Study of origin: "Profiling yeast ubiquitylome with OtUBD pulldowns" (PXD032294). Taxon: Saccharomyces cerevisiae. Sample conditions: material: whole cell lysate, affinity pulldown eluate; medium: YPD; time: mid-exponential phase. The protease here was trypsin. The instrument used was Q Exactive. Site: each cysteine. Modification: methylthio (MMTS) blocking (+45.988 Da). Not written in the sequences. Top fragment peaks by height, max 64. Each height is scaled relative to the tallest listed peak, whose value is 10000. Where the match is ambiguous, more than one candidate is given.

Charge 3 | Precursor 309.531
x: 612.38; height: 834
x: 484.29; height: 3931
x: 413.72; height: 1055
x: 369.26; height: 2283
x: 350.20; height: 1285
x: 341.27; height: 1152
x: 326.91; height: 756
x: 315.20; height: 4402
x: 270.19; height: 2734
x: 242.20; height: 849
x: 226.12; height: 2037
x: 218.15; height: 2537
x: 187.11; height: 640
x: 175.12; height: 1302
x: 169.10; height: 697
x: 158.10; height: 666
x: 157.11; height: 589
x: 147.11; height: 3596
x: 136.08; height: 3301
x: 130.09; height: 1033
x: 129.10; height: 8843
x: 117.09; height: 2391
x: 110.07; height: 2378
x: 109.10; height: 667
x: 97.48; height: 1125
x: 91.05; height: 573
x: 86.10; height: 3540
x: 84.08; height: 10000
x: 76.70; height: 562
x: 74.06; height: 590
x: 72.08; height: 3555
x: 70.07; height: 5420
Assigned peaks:
84.08: immonium K-NH3
129.10: y1-H2O+
70.07: immonium P
315.20: y3+
484.29: b4+
147.11: y1+
72.08: immonium V
86.10: immonium L/I
270.19: b2+
218.15: y2+
369.26: b3+
341.27: a3+
130.09: y1-NH3+
242.20: a2+
612.38: b5+
169.10: int(PA)
158.10: y3++
74.06: y1++
Peptide: RLVDKPAK (prob. 0.99)
Chemical formula: C41H75N13O11
Monoisotopic mass: 925.5709 Da
Intensity explained: 75%
Bond coverage: 6 of 7
Species: Saccharomyces cerevisiae
Residues the ladder does not order: R1-L2